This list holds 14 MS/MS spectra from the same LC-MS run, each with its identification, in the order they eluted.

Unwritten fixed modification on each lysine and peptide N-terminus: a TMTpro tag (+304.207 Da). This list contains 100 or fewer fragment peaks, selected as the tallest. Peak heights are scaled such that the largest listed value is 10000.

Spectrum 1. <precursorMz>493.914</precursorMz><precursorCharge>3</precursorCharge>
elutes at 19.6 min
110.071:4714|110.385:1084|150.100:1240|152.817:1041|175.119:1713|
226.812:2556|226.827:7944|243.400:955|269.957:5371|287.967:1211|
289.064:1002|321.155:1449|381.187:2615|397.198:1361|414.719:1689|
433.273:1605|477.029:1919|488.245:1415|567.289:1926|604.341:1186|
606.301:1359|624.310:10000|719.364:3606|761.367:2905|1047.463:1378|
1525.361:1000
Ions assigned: y1+ +R = 175.119 | y4+ +TQY = 567.289 | y5+ +G = 624.310 | y6+ +H = 761.367 | y6++ = 381.187 | y9+ +GND = 1047.463 | b1+ +Q = 433.273 | b3+ +GN = 604.341 | b4+ +D = 719.364 | y2-NH3+ = 321.155 | y5-H2O+ = 606.301 | imm. H = 110.071
Putative peptide: QGNDHGTQYR
How sure: 99%
Cleavages seen: 6 of 9; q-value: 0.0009

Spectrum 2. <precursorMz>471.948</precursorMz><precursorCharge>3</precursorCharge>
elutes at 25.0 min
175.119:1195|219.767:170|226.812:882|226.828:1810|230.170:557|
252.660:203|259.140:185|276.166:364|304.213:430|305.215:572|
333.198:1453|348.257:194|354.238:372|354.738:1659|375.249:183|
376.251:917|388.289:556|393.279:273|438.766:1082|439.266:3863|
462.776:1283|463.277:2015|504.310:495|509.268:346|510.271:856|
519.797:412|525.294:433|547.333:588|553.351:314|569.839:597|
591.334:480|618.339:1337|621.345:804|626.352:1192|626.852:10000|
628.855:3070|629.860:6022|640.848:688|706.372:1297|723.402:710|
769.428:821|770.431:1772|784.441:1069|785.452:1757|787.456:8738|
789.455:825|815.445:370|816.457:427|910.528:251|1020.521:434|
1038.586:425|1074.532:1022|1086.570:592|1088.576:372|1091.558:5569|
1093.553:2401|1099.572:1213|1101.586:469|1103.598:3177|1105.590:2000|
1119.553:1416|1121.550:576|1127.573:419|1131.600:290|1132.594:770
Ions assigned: y1+ +R = 175.119 | y2+ +T = 276.166 | y3++ +K = 354.738 | y5+ +SD = 910.528 | y6+ +Q = 1038.586 | y6++ = 519.797 | b1+ +A = 376.251 | b2+ +Q = 504.310 | b4+ +SD = 706.372 | b5++ +K = 569.839 | y2-NH3+ = 259.140 | a1+ = 348.257 | whole tag = 305.215
Putative peptide: AQSDKTR
How sure: 90%
Cleavages seen: 5 of 6; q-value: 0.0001

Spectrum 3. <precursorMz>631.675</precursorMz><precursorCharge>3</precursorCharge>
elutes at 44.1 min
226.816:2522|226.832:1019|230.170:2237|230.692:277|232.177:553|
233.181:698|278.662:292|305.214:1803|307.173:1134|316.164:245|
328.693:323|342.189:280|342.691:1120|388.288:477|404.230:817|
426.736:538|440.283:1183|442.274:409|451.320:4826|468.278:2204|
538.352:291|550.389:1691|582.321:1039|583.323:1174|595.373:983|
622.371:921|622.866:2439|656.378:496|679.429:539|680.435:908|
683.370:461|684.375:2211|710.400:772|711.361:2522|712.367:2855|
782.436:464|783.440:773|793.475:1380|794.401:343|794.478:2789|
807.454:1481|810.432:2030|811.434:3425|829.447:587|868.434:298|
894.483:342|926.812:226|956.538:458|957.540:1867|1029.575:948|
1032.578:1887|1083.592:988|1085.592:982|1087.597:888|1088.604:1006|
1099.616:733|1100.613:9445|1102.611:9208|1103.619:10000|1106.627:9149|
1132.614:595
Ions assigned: y1+ +K = 451.320 | y2+ +S = 538.352 | y3+ +G = 595.373 | y4+ +D = 710.400 | y5+ +P = 807.454 | y5++ = 404.230 | y6+ +S = 894.483 | b1+ +H = 442.274 | b2++ +N = 278.662 | b3++ +G = 307.173 | b4+ +A = 684.375 | b4++ = 342.691 | b6++ +PA = 426.736 | a4+ = 656.378 | whole tag = 305.214
Putative peptide: HNGAPAFSPDGSK
How sure: 90%
Cleavages seen: 11 of 12; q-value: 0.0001

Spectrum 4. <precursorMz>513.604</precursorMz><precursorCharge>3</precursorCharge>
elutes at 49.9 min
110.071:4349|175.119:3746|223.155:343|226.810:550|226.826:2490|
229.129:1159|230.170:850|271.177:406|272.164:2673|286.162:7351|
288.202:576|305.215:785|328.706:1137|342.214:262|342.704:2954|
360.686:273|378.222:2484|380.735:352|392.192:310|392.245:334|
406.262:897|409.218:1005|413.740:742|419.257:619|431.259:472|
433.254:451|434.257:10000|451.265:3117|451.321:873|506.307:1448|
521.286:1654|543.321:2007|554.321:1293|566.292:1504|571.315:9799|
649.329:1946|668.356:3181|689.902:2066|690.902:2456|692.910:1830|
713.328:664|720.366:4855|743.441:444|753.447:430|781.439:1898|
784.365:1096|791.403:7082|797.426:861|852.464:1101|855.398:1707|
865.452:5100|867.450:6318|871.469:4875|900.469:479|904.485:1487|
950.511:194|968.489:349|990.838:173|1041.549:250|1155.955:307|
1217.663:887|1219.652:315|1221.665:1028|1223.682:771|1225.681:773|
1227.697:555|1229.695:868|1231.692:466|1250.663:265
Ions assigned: y1+ +R = 175.119 | y2+ +L = 288.202 | y3+ +Y = 451.265 | y4+ +D = 566.292 | y5+ +M(+15.99) = 713.328 | y6+ +A = 784.365 | y7+ +A = 855.398 | y8+ +L = 968.489 | b1+ +E = 434.257 | b2+ +H = 571.315 | b2++ = 286.162 | b3++ +L = 342.704 | b4++ +A = 378.222 | b5++ +A = 413.740 | y2-NH3+ = 271.177 | y3-H2O+ = 433.254 | y5-CH4SO+ = 649.329 | y6-CH4SO+ = 720.366 | y7-CH4SO+ = 791.403 | y8-CH4SO+ = 904.485 | y9-CH4SO+ = 1041.549 | a1+ = 406.262 | a2+ = 543.321 | imm. H = 110.071 | whole tag = 305.215
Putative peptide: EHLAAM(+15.99)DYLR
How sure: 99%
Cleavages seen: 9 of 9; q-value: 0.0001

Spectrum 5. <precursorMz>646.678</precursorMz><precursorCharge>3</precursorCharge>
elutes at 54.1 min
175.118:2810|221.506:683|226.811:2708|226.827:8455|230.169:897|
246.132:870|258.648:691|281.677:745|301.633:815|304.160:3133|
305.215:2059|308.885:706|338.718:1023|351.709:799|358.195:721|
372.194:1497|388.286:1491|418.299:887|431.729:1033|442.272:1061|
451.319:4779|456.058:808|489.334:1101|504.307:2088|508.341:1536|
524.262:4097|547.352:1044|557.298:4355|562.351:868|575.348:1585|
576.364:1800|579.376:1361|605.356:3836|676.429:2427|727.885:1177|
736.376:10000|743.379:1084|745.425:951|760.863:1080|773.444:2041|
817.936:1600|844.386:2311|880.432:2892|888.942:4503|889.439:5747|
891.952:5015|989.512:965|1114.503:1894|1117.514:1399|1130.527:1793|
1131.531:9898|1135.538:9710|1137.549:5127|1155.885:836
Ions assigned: y1+ +R = 175.118 | y2+ +E = 304.160 | y9++ = 524.262 | y14++ = 760.863 | b1+ +I = 418.299 | b2+ +A = 489.334 | b3+ +S = 576.364 | b13++ = 817.936 | y7-NH3+ = 844.386 | whole tag = 305.215
Putative peptide: IASLSDSVSNAREER
How sure: 90%
Cleavages seen: 6 of 14; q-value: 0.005

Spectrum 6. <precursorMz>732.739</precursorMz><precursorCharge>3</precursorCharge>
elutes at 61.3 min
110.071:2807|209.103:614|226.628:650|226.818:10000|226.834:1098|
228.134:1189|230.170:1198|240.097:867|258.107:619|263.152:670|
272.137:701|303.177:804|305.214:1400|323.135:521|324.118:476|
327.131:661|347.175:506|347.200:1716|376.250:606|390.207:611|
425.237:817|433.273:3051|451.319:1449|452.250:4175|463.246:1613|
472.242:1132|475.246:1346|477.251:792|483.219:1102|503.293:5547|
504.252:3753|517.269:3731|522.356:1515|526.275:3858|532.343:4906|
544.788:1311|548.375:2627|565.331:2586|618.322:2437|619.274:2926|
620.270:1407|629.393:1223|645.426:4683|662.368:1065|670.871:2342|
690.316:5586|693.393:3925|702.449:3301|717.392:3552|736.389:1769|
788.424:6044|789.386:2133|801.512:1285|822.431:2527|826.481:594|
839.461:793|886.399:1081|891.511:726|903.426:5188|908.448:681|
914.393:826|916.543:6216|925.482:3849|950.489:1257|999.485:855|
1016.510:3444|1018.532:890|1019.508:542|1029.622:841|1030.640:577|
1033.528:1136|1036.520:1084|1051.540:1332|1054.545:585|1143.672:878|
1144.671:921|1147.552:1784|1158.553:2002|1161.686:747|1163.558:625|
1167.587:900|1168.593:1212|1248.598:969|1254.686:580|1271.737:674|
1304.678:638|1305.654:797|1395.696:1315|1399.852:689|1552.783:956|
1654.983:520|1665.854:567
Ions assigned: y4+ = 503.293 | y5+ +D = 618.322 | y6+ +V = 717.392 | y7+ +A = 788.424 | y8+ +H = 925.482 | y8++ = 463.246 | y10+ +NQ = 1167.587 | y12+ +DI = 1395.696 | b1+ +Q = 433.273 | b2+ +V = 532.343 | b3+ +I = 645.426 | b4+ +G = 702.449 | b5+ +V = 801.512 | b6+ +D = 916.543 | b7+ +I = 1029.622 | b8+ +N = 1143.672 | b9+ +Q = 1271.737 | y2-NH3+ = 272.137 | y8-NH3+ = 908.448 | y9-NH3+ = 1036.520 | b9-NH3+ = 1254.686 | imm. H = 110.071 | whole tag = 305.214 | b8+ M+1 = 1144.671 | y10+ M+1 = 1168.593
Putative peptide: QVIGVDINQHAVDTINR
How sure: 99%
Cleavages seen: 13 of 16; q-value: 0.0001
Another precursor seems to contribute: M(+15.99)IQEQTMLNVADNSGAR (3+), giving y3+ = 303.177 | y4+ = 390.207 | y5+ = 504.252 | b2+ = 565.331 | y7+ = 690.316 | b3+ = 693.393 | y8+ = 789.386 | b4+ = 822.431 | y9+ = 903.426 | b5+ = 950.489 | y10+ = 1016.510 | b6+ = 1051.540 | y11+ = 1147.552 | y12+ = 1248.598

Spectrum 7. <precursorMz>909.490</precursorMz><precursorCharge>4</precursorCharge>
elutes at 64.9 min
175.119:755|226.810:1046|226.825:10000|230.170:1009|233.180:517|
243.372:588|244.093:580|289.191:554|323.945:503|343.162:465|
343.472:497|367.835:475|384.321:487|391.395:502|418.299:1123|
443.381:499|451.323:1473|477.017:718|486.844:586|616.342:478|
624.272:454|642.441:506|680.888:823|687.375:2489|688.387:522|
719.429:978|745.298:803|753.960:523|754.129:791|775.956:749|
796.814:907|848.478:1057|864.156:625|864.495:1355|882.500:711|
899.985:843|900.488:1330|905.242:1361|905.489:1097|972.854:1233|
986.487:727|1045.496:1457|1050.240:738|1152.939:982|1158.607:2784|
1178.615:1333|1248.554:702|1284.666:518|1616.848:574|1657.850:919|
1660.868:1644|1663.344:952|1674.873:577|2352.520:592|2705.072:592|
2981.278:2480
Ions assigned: y1+ +R = 175.119 | y5+ = 616.342 | y6+ +A = 687.375 | y9+ +END = 1045.496 | y11++ +SD = 624.272 | y14++ +YKE = 986.487 | y20+++ = 972.854 | b1+ +L = 418.299 | b4+ +VSD = 719.429 | b5+ +E = 848.478 | b9++ = 775.956 | b13+++ = 796.814 | b15+++ +SD = 864.156 | prec-NH3++++ = 905.242 | b15+++ M+1 = 864.495 | prec-NH3++++ M+1 = 905.489
Putative peptide: LVSDEVGKNLYKESDENDAQIAER
How sure: 90%
Cleavages seen: 10 of 23; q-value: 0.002

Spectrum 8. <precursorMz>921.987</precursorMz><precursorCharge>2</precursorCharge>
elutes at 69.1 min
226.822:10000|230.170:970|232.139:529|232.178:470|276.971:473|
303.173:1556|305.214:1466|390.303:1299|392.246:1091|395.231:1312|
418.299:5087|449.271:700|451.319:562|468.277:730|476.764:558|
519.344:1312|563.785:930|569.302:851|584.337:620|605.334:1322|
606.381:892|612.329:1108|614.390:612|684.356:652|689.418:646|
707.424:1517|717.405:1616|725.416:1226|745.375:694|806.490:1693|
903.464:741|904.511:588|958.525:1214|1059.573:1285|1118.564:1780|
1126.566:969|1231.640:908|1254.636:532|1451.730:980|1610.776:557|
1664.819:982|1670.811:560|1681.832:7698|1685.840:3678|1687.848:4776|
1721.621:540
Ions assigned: y2+ +GR = 232.139 | y6+ = 717.405 | y8+ +GE = 903.464 | y10+ +SQ = 1118.564 | y11+ +I = 1231.640 | y13+ +GY = 1451.730 | b1+ +S = 392.246 | b2+ +G = 449.271 | b3+ +Y = 612.329 | b4+ +I = 725.416 | b8+ = 1126.566 | b9+ +Q = 1254.636 | a3+ = 584.337 | whole tag = 305.214
Putative peptide: SGYISQGEQLMIGR
How sure: 99%
Cleavages seen: 8 of 13; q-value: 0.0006

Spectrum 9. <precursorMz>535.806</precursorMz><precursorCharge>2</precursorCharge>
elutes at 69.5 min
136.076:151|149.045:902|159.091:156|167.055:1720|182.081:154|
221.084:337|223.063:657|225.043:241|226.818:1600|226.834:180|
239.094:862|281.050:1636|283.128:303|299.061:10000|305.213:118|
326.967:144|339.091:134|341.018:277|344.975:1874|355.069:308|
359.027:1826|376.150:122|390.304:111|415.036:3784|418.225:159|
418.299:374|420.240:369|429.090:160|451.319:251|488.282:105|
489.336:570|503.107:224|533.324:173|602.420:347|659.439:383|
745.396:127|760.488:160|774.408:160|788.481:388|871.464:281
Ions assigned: y1+ +Y = 182.081 | y2+ +T = 283.128 | b1+ +I = 418.299 | b2+ +A = 489.336 | b3+ +L = 602.420 | b4+ +G = 659.439 | b5+ +E = 788.481 | a1+ = 390.304 | a5+ = 760.488 | imm. Y = 136.076 | whole tag = 305.213
Putative peptide: IALGETY
How sure: 90%
Cleavages seen: 6 of 6; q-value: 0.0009

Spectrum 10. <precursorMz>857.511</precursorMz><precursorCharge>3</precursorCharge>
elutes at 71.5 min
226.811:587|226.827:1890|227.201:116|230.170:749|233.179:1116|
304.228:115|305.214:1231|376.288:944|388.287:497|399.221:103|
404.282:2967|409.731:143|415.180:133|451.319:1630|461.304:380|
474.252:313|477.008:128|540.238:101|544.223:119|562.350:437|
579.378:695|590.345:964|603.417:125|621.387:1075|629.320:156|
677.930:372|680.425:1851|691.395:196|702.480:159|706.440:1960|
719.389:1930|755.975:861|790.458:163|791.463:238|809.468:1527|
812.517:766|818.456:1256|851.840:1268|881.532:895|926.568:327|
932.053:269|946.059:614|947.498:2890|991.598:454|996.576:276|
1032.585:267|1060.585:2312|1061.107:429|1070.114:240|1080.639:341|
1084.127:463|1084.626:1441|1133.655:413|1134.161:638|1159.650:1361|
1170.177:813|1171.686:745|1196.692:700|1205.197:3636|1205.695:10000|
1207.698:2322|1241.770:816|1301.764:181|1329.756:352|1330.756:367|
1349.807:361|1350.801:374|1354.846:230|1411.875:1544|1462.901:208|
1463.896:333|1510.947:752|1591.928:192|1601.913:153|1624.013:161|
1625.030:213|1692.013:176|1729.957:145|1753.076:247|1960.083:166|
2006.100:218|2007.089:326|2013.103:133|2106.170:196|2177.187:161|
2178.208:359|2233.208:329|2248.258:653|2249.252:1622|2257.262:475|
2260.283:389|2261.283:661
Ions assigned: y1+ +K = 451.319 | y2+ +Q = 579.378 | y3+ +T = 680.425 | y4+ +E = 809.468 | y5+ +K = 1241.770 | y5++ = 621.387 | y6+ +I = 1354.846 | y6++ = 677.930 | y7+ +G = 1411.875 | y7++ = 706.440 | y8+ +V = 1510.947 | y8++ = 755.975 | y9+ +I = 1624.013 | y9++ = 812.517 | y10+ +E = 1753.076 | y11++ +V = 926.568 | y14++ +GEE = 1084.127 | b1+ +V = 404.282 | b2+ +G = 461.304 | b3+ +E = 590.345 | b4+ +E = 719.389 | b5+ +V = 818.456 | b6+ +E = 947.498 | b7+ +I = 1060.585 | b8+ +V = 1159.650 | b10+ +GI = 1329.756 | b11++ +K = 881.532 | b12++ +E = 946.059 | b13++ +T = 996.576 | y4-H2O+ = 791.463 | a1+ = 376.288 | a3+ = 562.350 | a4+ = 691.395 | a5+ = 790.458 | a7+ = 1032.585 | a10+ = 1301.764 | prec-NH3+++ = 851.840 | internal EIVG = 399.221 | internal GEEV = 415.180 | internal GIK = 603.417 | internal VGIK = 702.480 | whole tag = 305.214 | b10+ M+1 = 1330.756
Putative peptide: VGEEVEIVGIKETQK
How sure: 99%
Cleavages seen: 14 of 14; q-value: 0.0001

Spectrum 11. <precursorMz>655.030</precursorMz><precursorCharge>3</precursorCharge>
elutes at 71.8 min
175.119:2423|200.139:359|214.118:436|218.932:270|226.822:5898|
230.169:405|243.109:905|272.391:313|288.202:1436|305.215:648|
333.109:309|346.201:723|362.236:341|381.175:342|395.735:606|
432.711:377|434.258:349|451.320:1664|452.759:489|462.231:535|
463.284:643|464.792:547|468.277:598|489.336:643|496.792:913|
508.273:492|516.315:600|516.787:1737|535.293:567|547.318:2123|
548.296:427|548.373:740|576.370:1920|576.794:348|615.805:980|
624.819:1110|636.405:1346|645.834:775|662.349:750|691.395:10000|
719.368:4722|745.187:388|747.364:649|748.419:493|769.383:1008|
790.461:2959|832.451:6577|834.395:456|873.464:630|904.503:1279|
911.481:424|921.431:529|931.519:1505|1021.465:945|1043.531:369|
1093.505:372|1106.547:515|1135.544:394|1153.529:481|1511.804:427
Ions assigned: y1+ +R = 175.119 | y5+ = 547.318 | y6+ +D = 662.349 | y7+ +G = 719.368 | y8+ +I = 832.451 | y9+ +V = 931.519 | b1+ +G = 362.236 | b2+ +T = 463.284 | b3+ +L = 576.370 | b4+ +D = 691.395 | b5+ +V = 790.461 | b6+ +N = 904.503 | a3+ = 548.373 | internal VN = 214.118 | internal NQ = 243.109 | whole tag = 305.215
Putative peptide: GTLDVNQVIGDTTAVR
How sure: 99%
Cleavages seen: 12 of 15; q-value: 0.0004

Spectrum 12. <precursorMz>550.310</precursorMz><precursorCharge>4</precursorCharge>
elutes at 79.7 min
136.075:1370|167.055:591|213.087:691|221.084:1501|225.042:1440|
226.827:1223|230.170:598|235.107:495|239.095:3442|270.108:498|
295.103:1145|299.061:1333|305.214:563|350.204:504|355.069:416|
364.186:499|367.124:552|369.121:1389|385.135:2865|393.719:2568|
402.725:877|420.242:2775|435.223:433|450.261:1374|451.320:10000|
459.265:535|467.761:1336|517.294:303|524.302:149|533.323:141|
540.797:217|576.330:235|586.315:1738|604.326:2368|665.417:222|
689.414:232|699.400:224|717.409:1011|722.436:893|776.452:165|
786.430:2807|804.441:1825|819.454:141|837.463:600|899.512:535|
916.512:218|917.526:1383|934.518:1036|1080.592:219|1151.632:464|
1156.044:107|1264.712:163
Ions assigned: y1+ +K = 451.320 | y3+ +DV = 665.417 | y4+ +G = 722.436 | y5+ +D = 837.463 | y6+ +P = 934.518 | y6++ = 467.761 | y7++ +I = 524.302 | b1+ +D = 420.242 | b2+ +P = 517.294 | b3+ +S = 604.326 | b4+ +L = 717.409 | b5+ +S = 804.441 | b6+ +L = 917.526 | b7+ +Y = 1080.592 | b8+ +A = 1151.632 | b9+ +I = 1264.712 | y5-H2O+ = 819.454 | y6-H2O+ = 916.512 | b3-H2O+ = 586.315 | b4-H2O+ = 699.400 | b5-H2O+ = 786.430 | b6-H2O+ = 899.512 | a3+ = 576.330 | a4+ = 689.414 | a5+ = 776.452 | internal PD = 213.087 | internal YA = 235.107 | internal PDG = 270.108 | internal SLY = 364.186 | internal PDGD = 385.135 | internal SLYA = 435.223 | imm. Y = 136.075 | whole tag = 305.214
Putative peptide: DPSLSLYAIPDGDVK
How sure: 99%
Cleavages seen: 13 of 14; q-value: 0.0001

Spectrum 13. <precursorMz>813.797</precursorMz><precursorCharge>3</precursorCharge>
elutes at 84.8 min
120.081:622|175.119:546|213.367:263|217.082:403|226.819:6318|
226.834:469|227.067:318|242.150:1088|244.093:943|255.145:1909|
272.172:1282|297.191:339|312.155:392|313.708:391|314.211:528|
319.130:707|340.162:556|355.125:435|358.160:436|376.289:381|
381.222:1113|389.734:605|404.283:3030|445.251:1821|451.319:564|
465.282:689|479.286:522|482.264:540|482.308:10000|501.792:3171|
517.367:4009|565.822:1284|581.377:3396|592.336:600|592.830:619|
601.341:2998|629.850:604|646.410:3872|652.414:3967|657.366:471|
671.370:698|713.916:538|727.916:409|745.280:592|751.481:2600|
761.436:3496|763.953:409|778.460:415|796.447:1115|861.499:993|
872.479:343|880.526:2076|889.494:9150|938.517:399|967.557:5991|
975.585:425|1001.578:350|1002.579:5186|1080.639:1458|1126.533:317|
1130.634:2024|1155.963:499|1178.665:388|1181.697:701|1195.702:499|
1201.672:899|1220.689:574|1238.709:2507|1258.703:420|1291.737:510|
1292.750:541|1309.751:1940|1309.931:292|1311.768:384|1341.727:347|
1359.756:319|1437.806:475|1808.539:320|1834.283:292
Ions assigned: y1+ +R = 175.119 | y2+ +P = 272.172 | y4+ +PL = 482.308 | y5+ +V = 581.377 | y6+ +A = 652.414 | y7+ +V = 751.481 | y8+ +E = 880.526 | y9+ +S = 967.557 | y10+ +L = 1080.639 | y11+ +T = 1181.697 | y12+ +G = 1238.709 | y13+ +A = 1309.751 | y14+ +Q = 1437.806 | b1+ +V = 404.283 | b2+ +I = 517.367 | b3+ +E = 646.410 | b4+ +D = 761.436 | b5+ +Q = 889.494 | b6+ +L = 1002.579 | b7+ +Q = 1130.634 | b8+ +A = 1201.672 | b9+ +G = 1258.703 | b10+ +T = 1359.756 | y2-NH3+ = 255.145 | y4-NH3+ = 465.282 | y12-H2O+ = 1220.689 | y13-H2O+ = 1291.737 | b10-H2O+ = 1341.727 | a1+ = 376.289 | a5+ = 861.499 | internal SE = 217.082 | internal QL = 242.150 | internal DQ = 244.093 | internal IED = 358.160 | y13-H2O+ M+1 = 1292.750
Putative peptide: VIEDQLQAGTLSEVAVPLPR
How sure: 99%
Cleavages seen: 18 of 19; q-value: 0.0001

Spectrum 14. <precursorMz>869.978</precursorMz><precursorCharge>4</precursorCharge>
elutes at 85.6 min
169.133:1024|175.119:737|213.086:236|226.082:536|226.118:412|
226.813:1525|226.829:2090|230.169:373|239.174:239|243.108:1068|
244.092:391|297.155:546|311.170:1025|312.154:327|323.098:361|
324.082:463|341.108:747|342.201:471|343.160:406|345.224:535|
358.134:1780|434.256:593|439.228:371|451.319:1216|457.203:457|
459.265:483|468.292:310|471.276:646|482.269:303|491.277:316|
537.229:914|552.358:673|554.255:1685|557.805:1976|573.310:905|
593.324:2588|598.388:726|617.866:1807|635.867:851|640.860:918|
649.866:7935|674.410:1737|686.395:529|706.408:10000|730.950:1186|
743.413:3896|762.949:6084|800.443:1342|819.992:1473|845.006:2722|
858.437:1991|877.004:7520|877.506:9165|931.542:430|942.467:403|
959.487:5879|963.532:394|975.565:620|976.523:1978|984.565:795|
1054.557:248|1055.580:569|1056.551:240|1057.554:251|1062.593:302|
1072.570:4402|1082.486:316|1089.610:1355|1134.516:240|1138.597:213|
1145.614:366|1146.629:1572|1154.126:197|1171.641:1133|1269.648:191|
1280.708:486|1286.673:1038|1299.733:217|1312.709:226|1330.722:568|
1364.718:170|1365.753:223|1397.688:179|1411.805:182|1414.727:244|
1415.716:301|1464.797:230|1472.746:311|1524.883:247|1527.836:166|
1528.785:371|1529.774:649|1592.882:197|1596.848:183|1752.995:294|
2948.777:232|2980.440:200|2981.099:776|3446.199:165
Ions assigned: y1+ +R = 175.119 | y3+ +GI = 345.224 | y4+ +N = 459.265 | y5+ +N = 573.310 | y6+ +L = 686.395 | y7+ +G = 743.413 | y8+ +D = 858.437 | y9+ +T = 959.487 | y10+ +I = 1072.570 | y11+ +V = 1171.641 | y12+ +D = 1286.673 | y13+ +Q = 1414.727 | y21++ = 1146.629 | b4++ = 557.805 | b5++ +A = 593.324 | b6++ +I = 649.866 | b7+ +I = 1411.805 | b7++ = 706.408 | b8+ +I = 1524.883 | b8++ = 762.949 | b10+ +LD = 1752.995 | b10++ = 877.004 | y9-NH3+ = 942.467 | y10-H2O+ = 1054.557 | y12-NH3+ = 1269.648 | y13-NH3+ = 1397.688 | b6-H2O+ = 1280.708 | b6-H2O++ = 640.860 | internal DP = 213.086 | internal NQ = 243.108 | internal QD = 244.092 | internal PVN = 311.170 | internal DPV = 312.154 | internal ILD = 342.201 | internal QDV = 343.160 | internal NQD = 358.134 | internal PVNQ = 439.228 | internal VNQD = 457.203 | internal PVNQD = 554.255 | b10++ M+1 = 877.506
Putative peptide: M(+15.99)KDDAIIILDPVNQDVITDGLNNGIR
How sure: 99%
Cleavages seen: 18 of 25; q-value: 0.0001
Another precursor seems to contribute: GEVSALDLGPSPQALASDFK (3+), giving y1+ = 451.319 | b2+ = 491.277 | y2+ = 598.388 | y4+ = 800.443 | b7+ = 976.523 | y6+ = 984.565 | b8+ = 1089.610 | b11+ = 1330.722 | y11+ = 1464.797

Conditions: The proteins were cleaved with trypsin. Spectra were acquired on Orbitrap Fusion Lumos.